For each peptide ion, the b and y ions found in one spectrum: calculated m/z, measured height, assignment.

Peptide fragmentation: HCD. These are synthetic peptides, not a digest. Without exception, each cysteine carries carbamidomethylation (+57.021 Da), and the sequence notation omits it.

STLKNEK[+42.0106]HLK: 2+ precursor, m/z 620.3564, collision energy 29
mass: 147.113, y: 2100, id: y1
mass: 189.087, y: 2400, id: b2
mass: 260.197, y: 3000, id: y2
mass: 302.171, y: 200, id: b3
mass: 397.256, y: 2400, id: y3
mass: 430.266, y: 600, id: b4
mass: 469.775, y: 4800, id: y7++
mass: 490.762, y: 7300, id: b8++
mass: 526.317, y: 7500, id: y8++
mass: 544.309, y: 800, id: b5
mass: 547.304, y: 3501, id: b9++
mass: 567.361, y: 2200, id: y4
mass: 576.840, y: 1300, id: y9++
mass: 673.352, y: 600, id: b6
mass: 696.404, y: 2000, id: y5
mass: 810.447, y: 10000, id: y6
mass: 843.457, y: 1700, id: b7
mass: 938.542, y: 4600, id: y7
mass: 980.516, y: 2500, id: b8
mass: 1051.626, y: 1801, id: y8
mass: 1093.600, y: 1100, id: b9

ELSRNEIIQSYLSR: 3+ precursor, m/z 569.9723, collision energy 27
mass: 175.119, y: 400, id: y1
mass: 243.134, y: 400, id: b2
mass: 262.151, y: 1200, id: y2
mass: 269.653, y: 200, id: y4++
mass: 313.169, y: 200, id: y5++
mass: 365.180, y: 900, id: b6++
mass: 375.235, y: 2100, id: y3
mass: 377.198, y: 800, id: y6++
mass: 421.722, y: 1100, id: b7++
mass: 433.740, y: 700, id: y7++
mass: 478.264, y: 400, id: b8++
mass: 538.298, y: 2600, id: y4
mass: 542.293, y: 300, id: b9++
mass: 585.809, y: 300, id: b10++
mass: 600.310, y: 300, id: b5
mass: 625.330, y: 9302, id: y5
mass: 689.875, y: 100, id: y11++
mass: 729.353, y: 4299, id: b6
mass: 733.392, y: 2100, id: y12++
mass: 753.389, y: 10000, id: y6
mass: 789.934, y: 200, id: y13++
mass: 842.437, y: 7300, id: b7
mass: 866.473, y: 3501, id: y7
mass: 955.521, y: 2500, id: b8
mass: 979.557, y: 100, id: y8
mass: 1083.579, y: 200, id: b9

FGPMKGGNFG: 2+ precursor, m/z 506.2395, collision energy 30
mass: 205.097, y: 1200, id: b2
mass: 302.150, y: 400, id: b3
mass: 337.151, y: 200, id: y3
mass: 395.189, y: 200, id: b8++
mass: 404.195, y: 10000, id: y8++
mass: 432.705, y: 800, id: y9++
mass: 451.194, y: 400, id: y5
mass: 561.285, y: 200, id: b5
mass: 579.289, y: 1500, id: y6
mass: 618.307, y: 500, id: b6
mass: 675.328, y: 900, id: b7
mass: 710.329, y: 1400, id: y7
mass: 789.371, y: 300, id: b8
mass: 807.382, y: 1899, id: y8
mass: 864.403, y: 2300, id: y9

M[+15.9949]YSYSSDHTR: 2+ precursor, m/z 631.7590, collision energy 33
mass: 175.119, y: 1200, id: y1
mass: 276.167, y: 900, id: y2
mass: 311.106, y: 4900, id: b2
mass: 351.662, y: 300, id: y6++
mass: 398.138, y: 1700, id: b3
mass: 413.226, y: 4700, id: y3
mass: 433.194, y: 400, id: y7++
mass: 476.710, y: 300, id: y8++
mass: 528.253, y: 800, id: y4
mass: 615.284, y: 2100, id: y5
mass: 702.317, y: 5698, id: y6
mass: 865.380, y: 5898, id: y7
mass: 952.412, y: 10000, id: y8
mass: 1115.475, y: 1801, id: y9

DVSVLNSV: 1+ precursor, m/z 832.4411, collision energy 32
mass: 205.118, y: 1608, id: y2
mass: 215.103, y: 6069, id: b2
mass: 302.135, y: 10000, id: b3
mass: 319.161, y: 1964, id: y3
mass: 401.203, y: 5713, id: b4
mass: 432.245, y: 1250, id: y4
mass: 514.287, y: 2500, id: b5
mass: 531.314, y: 179, id: y5
mass: 628.330, y: 357, id: b6
mass: 715.362, y: 714, id: b7

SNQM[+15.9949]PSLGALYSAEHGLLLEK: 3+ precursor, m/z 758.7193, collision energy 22
mass: 202.082, y: 400, id: b2
mass: 330.141, y: 1000, id: b3
mass: 477.176, y: 3101, id: b4
mass: 750.906, y: 900, id: y14++
mass: 807.448, y: 300, id: y15++
mass: 850.965, y: 300, id: y16++
mass: 899.491, y: 10000, id: y17++
mass: 973.009, y: 2400, id: y18++
mass: 1037.038, y: 700, id: y19++

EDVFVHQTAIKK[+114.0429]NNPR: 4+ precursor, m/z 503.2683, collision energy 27
mass: 245.077, y: 400, id: b2
mass: 272.172, y: 200, id: y2
mass: 386.215, y: 100, id: y3
mass: 435.749, y: 400, id: y6++
mass: 474.264, y: 4800, id: y11+++
mass: 492.291, y: 500, id: y7++
mass: 500.258, y: 300, id: y4
mass: 507.287, y: 4900, id: y12+++
mass: 527.809, y: 400, id: y8++
mass: 556.309, y: 10000, id: y13+++
mass: 578.333, y: 1000, id: y9++
mass: 589.332, y: 2200, id: y14+++
mass: 627.674, y: 700, id: y15+++
mass: 642.363, y: 1801, id: y10++
mass: 710.892, y: 1700, id: y11++
mass: 742.395, y: 300, id: y5
mass: 760.426, y: 400, id: y12++
mass: 833.960, y: 200, id: y13++
mass: 870.490, y: 200, id: y6